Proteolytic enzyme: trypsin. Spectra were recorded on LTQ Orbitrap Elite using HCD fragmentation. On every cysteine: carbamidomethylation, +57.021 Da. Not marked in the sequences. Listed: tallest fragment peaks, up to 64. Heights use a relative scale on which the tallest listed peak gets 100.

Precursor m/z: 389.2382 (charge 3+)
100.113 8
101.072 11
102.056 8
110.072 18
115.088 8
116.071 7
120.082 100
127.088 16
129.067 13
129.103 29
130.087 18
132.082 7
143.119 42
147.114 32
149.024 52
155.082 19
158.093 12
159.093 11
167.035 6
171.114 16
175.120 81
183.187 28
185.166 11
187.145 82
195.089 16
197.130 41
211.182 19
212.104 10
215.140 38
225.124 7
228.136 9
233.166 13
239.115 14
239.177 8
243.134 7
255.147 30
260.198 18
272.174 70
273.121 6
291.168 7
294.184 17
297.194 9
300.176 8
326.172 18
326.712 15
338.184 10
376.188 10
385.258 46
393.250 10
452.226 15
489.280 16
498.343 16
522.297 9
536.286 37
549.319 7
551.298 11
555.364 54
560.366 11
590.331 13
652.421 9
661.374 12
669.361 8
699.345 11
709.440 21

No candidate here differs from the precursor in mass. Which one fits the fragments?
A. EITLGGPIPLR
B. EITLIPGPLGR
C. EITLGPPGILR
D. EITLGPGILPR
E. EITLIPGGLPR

D fits best.

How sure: 99%
Ion assignments: 175.120 y1 | 272.174 y2 | 385.258 y3 | 498.343 y4 | 555.364 y5 | 652.421 y6 | 326.712 y6++ | 709.440 y7 | 243.134 b2 | 158.093 y1-NH3 | 255.147 y2-NH3 | 225.124 b2-H2O | 326.172 b3-H2O | 102.056 a1 | 215.140 a2 | 212.104 int GPG